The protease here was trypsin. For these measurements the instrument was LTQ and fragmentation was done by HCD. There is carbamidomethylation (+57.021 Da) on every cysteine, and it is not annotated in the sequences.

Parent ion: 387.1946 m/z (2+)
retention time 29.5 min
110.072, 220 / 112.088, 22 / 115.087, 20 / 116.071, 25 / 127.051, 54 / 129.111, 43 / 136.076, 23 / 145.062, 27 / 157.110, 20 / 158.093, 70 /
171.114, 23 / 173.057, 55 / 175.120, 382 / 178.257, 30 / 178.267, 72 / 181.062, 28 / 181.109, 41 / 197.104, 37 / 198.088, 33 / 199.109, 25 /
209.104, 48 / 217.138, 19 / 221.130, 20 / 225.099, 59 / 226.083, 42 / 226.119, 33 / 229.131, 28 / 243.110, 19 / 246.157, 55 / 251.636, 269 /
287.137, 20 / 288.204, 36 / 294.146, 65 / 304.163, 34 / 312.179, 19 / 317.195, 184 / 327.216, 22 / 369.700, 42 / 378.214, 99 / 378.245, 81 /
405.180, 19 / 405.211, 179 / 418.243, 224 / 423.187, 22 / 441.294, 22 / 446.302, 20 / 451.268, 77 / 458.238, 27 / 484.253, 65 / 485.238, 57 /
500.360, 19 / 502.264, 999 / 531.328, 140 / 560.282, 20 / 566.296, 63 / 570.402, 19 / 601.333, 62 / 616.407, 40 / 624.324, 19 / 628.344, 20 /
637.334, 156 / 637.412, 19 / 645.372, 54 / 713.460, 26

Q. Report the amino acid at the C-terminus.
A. R = arginine.

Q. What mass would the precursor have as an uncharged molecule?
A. 772.375 Da, calculated as (m/z − 1.00728) × 2.

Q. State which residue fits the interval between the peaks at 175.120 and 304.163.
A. Spacing 129.043 -> glutamate (E), residue mass 129.043.

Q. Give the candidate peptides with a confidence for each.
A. GDVPTER (0.99)

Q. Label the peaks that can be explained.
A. y4 (502.264); y1 (175.120); y4 2+ (251.636); y3 (405.211); y1-NH3 (158.093); y4-H2O (484.253); y5 (601.333); y4-NH3 (485.238); b2 (173.057); y2 (304.163); a2 (145.062); PT internal (199.109); PT-CO internal (171.114); Imm-R-NH3 (112.088); y1-H2O (157.110); y2-NH3 (287.137)

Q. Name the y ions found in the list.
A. y1, y2, y3, y4 and y5.

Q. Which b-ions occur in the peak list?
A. b2.

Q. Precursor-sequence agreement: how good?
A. The theoretical m/z is 387.1930, which gives an error of +4.0 ppm.

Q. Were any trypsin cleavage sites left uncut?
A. Zero.